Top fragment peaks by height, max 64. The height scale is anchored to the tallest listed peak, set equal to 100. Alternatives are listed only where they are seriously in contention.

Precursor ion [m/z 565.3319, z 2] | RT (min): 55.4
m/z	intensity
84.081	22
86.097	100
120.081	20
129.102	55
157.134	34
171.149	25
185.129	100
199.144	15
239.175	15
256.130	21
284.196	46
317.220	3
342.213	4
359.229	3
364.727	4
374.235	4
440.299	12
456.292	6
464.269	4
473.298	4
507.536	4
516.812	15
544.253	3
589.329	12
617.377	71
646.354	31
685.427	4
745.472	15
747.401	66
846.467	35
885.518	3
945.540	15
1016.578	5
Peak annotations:
ion	m/z
y3 +IGK	317.220
y4 +G	374.235
y7 +GAS	589.329
y8 +G	646.354
y9 +T	747.401
y10 +V	846.467
y11 +V	945.540
y12 +A	1016.578
b2 +IA	185.129
b3 +V	284.196
y1-H2O	129.102
y11-H2O^2+	464.269
a2	157.134
int. VV-CO	171.149
int. VV	199.144
imm(K-NH3)	84.081
imm(L/I)	86.097
Peptide candidates: {"IAVVTGGASGIGK": "99%"}
Calculated mass: 1128.6503 Da; Mass error: -0.9 ppm; Cleavages seen: 8 of 12; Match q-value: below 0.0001; Species: Caenorhabditis elegans; Precursor neutral mass: 1128.649 Da; Order not shown by the fragments: G7-S9, I11-K13

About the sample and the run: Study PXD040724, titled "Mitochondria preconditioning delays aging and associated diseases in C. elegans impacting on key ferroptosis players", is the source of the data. Sampled organism(s): Caenorhabditis elegans. The peptides result from digestion with trypsin. Instrument = Q Exactive.